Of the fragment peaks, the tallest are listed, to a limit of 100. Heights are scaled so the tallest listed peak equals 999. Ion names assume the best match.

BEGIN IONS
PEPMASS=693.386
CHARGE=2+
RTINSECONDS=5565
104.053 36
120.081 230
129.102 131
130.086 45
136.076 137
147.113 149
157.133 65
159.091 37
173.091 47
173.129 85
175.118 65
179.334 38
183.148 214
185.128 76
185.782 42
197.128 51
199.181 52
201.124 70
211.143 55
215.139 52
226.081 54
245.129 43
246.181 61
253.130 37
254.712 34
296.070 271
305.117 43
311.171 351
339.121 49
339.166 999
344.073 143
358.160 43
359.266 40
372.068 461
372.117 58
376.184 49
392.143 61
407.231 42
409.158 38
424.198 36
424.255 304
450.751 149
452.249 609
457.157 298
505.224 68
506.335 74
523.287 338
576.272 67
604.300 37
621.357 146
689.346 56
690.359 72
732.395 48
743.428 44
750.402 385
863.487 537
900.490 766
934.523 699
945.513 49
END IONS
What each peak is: 147.11 = y1 +K, 246.18 = y2 +V, 359.27 = y3 +L, 506.34 = y4 +F, 621.36 = y5 +D, 750.40 = y6 +E, 863.49 = y7 +I, 934.52 = y8 +A, 226.08 = b2 +(pyro)-QN, 339.17 = b3 +L, 452.25 = b4 +L, 523.29 = b5 +A, 129.10 = y1-H2O, 130.09 = y1-NH3, 732.40 = y6-H2O, 311.17 = a3, 424.26 = a4, 157.13 = internal LA-CO, 185.13 = internal LA, 358.16 = internal IED, 376.18 = internal DFL, 392.14 = internal EDF, 120.08 = imm F
Peptide: (pyro)-QNLLAIEDFLVK
Probability: 99%
Elemental formula: C65H104N14O19
Calculated mass: 1384.7602 Da
Explained intensity: 59%
Source protein: Uncharacterized protein (PSYICH_LOCUS10991, A0A9P0D336)
Residues: 896-907
Organism: Psylliodes chrysocephalus
Measured neutral mass: 1384.757 Da
Stretches of unproven order: Q1-N2

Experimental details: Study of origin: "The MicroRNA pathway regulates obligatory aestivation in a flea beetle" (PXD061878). Taxon: Psylliodes chrysocephalus. Conditions of this sample: material: whole body, adult females (pool of 4). The protease used was trypsin. Recorded with HCD fragmentation (instrument: Q Exactive).